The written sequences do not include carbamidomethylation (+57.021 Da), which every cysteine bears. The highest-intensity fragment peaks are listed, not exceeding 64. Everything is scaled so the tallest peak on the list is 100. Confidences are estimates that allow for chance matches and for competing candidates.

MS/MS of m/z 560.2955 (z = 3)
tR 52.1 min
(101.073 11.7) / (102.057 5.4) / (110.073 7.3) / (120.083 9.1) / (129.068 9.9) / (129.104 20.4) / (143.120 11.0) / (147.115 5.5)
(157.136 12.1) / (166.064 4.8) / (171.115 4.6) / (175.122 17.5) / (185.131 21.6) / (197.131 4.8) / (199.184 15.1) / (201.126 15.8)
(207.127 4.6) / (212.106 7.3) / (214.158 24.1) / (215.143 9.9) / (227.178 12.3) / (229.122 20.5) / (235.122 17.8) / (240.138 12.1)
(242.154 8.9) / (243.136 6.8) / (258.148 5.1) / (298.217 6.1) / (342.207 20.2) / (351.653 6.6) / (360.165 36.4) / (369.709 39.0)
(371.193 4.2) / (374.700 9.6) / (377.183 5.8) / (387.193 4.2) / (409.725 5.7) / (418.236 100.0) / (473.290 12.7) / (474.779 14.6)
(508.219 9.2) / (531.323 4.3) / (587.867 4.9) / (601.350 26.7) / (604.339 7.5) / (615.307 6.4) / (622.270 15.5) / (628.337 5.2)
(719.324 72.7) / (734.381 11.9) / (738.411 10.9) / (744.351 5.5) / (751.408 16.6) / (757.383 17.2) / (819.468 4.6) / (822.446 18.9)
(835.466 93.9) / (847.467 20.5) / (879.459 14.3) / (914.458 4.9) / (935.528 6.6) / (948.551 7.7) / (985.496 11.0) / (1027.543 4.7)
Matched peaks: 102.057 = immonium E, 120.083 = immonium F, 175.122 = y1+, 351.653 = y6-NH3++, 360.165 = y6++, 377.183 = y3+, 622.270 = y5+, 719.324 = y6+, 734.381 = b6+, 819.468 = a7+, 847.467 = b7+
What it could be:
1. FKEISELIPNMSDR (99%)
Mods: none | Molecular formula: C73H119N19O24S | Calculated monoisotopic mass: 1677.8396 Da | Error: +14.9 ppm | Bonds covered: 6 of 13 | Protein: Transcriptional regulator (arxR, A0A1D2LTY7) | Protein positions: 38-51 | Measured neutral mass: 1677.865 Da

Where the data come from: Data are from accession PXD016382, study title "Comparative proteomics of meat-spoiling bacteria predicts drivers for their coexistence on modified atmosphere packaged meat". Experimental condition: material: bacterial cells; medium: meat simulation medium; time: exponential growth phase. Protein digestion was performed with trypsin. MS2 spectra: HCD, acquired on Q Exactive HF-X.